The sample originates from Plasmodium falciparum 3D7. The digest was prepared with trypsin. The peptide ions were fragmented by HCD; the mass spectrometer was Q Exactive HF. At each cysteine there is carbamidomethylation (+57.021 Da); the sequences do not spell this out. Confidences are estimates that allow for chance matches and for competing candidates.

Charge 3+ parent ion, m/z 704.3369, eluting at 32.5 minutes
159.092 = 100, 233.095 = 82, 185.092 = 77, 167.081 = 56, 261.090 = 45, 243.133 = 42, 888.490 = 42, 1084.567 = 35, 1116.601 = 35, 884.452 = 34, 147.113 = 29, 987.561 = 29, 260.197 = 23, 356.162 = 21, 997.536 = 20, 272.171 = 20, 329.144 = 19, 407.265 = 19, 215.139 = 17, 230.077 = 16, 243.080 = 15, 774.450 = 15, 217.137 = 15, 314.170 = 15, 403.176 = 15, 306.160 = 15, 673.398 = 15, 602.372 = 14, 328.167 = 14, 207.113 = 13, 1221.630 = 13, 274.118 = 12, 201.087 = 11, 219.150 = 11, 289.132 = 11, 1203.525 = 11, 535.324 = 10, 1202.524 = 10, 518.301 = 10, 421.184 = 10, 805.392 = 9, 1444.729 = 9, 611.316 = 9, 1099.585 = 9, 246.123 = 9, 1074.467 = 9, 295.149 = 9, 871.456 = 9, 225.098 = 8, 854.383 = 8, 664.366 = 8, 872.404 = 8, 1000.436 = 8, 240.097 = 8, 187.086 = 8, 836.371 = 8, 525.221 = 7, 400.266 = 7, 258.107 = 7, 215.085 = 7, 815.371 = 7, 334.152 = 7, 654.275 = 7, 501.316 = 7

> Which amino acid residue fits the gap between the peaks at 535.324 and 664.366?
Between the peaks lies a gap of 129.042, matching glutamate (E), for which the residue mass is 129.043.

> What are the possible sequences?
EMIEAMGGAHSIGYEQFLK (prob. 99%)

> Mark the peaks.
147.113 -> y1, 260.197 -> y2, 407.265 -> y3, 535.324 -> y4, 664.366 -> y5, 884.452 -> y7, 997.536 -> y8, 1084.567 -> y9, 1221.630 -> y10, 611.316 -> y10++, 261.090 -> b2, 518.301 -> y4-NH3, 243.080 -> b2-H2O, 356.162 -> b3-H2O, 233.095 -> a2, 314.170 -> int. IEA